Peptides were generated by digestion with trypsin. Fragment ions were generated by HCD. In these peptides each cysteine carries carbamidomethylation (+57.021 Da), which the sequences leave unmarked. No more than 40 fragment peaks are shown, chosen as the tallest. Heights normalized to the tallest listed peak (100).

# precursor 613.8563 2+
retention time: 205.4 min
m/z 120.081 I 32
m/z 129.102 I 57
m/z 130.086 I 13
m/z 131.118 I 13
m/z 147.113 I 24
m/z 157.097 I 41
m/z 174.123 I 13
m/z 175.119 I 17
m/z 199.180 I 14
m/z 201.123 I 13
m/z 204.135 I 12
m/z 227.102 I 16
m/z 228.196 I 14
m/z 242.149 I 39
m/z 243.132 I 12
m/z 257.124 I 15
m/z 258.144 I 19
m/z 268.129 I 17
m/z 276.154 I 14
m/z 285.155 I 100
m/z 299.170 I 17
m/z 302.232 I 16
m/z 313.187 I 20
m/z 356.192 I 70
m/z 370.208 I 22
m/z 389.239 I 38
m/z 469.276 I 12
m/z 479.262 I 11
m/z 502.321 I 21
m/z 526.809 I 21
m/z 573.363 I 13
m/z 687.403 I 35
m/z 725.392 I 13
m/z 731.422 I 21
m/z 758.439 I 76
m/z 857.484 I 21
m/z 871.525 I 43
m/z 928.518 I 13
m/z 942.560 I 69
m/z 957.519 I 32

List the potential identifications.
(carb)-LQALANALLEK (confidence 0.99)

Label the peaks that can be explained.
y_1+: 147.113
y_2+: 276.154
y_3+: 389.239
y_4+: 502.321
y_5+: 573.363
y_6+: 687.403
y_7+: 758.439
y_8+: 871.525
y_9+: 942.560
b_1+: 157.097
b_2+: 285.155
b_3+: 356.192
b_4+: 469.276
b_7+: 725.392
y_1-NH3+: 130.086
y_2-H2O+: 258.144
y_10-H2O++: 526.809
b_2-NH3+: 268.129
a_1+: 129.102
internal LE: 243.132
internal ANA: 257.124
internal LAN: 299.170
internal QAL: 313.187
internal ALAN: 370.208

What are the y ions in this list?
y1, y2, y3, y4, y5, y6, y7, y8 and y9.

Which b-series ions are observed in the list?
b1, b2, b3, b4 and b7.